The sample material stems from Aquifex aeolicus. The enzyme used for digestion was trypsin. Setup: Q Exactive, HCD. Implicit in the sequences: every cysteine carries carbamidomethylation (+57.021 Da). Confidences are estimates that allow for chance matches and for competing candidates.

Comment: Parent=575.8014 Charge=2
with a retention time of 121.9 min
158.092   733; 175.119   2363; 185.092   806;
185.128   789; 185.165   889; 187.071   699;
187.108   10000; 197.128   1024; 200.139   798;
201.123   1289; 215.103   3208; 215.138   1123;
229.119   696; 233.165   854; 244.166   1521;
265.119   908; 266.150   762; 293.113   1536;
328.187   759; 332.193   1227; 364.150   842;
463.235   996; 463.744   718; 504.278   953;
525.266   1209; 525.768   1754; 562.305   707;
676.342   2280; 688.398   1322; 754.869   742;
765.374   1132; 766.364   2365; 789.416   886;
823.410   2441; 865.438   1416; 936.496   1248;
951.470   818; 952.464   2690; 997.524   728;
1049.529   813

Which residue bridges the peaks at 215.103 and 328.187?
The spacing of 113.084 matches leucine or isoleucine (L/I), whose residue mass is 113.084.

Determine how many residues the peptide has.
10 residues.

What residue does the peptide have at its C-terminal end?
Lysine, K.

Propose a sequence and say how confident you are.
{"DVLFNVMNAK": 0.99}

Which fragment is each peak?
a2 187.108; b2 215.103; y7 823.410; y6 676.342; y2-NH3 201.123; y8 936.496; y3 332.193; y4 463.235; y2-H2O 200.139; b3 328.187; y5 562.305

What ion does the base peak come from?
For m/z 187.108, the assignment is a2: the first 2 residues (DV), charge 1+, minus CO.

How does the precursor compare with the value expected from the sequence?
Error +2.6 ppm vs. calculated m/z 575.7999.

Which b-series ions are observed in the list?
b2 and b3.

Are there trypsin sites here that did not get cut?
None.